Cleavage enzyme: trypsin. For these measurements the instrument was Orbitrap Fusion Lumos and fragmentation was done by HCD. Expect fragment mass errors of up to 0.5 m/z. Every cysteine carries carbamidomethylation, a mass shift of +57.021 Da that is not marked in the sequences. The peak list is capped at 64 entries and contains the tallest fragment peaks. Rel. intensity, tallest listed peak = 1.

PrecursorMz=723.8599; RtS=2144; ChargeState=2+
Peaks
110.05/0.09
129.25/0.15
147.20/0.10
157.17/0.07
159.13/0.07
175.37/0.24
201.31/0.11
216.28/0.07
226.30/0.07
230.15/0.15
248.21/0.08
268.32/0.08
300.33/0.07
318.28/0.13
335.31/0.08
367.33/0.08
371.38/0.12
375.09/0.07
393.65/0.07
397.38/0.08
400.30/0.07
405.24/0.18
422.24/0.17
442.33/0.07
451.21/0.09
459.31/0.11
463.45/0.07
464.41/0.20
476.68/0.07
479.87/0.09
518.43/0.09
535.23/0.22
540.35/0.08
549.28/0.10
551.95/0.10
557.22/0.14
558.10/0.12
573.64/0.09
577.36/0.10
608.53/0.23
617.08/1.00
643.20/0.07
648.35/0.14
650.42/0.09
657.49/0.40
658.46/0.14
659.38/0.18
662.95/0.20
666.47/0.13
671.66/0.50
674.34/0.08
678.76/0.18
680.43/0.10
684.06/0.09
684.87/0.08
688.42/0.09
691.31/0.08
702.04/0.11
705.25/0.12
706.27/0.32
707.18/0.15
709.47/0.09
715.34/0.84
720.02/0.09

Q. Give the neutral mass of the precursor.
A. Neutral mass = 2 × (m/z − 1.00728) = 1445.705 Da.

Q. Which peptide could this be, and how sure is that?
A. VDRGENQILSCR
Certainty: 99%

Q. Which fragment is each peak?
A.
* 157.17 = y1-H2O
* 175.37 = y1
* 335.31 = y2
* 371.38 = b3
* 400.30 = a4
* 405.24 = y3-NH3
* 422.24 = y3
* 535.23 = y4
* 540.35 = b5-NH3
* 557.22 = b5
* 617.08 = y10++
* 648.35 = y5
* 671.66 = b6
* 715.34 = prec-H2O++